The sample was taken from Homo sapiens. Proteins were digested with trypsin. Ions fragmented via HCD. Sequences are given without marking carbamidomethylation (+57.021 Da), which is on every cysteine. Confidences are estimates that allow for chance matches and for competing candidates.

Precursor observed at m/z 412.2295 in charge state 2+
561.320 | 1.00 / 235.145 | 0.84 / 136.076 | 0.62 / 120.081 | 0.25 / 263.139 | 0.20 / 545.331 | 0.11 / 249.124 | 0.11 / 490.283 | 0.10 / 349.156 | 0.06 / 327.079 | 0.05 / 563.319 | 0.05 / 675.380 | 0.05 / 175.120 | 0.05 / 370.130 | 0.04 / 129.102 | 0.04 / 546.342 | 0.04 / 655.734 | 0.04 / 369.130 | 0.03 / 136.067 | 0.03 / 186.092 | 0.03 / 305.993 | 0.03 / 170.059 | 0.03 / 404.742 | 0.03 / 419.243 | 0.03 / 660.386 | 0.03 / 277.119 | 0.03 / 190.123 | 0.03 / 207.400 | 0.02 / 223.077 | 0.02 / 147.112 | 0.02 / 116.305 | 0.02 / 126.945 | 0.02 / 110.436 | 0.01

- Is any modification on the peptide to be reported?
  None.

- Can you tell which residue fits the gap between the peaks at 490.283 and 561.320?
  Observed 71.037, residue mass 71.037, matched to alanine (A).

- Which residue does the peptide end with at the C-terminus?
  It is arginine (R).

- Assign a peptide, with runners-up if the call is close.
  {"YVAAMIR": "98%"}

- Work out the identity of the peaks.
  y5	561.32
a2	235.15
Y immonium	136.08
b2	263.14
y4	490.28
y1	175.12
y3	419.24
y6	660.39

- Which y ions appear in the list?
  y1, y3, y4, y5 and y6.

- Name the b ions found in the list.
  b2.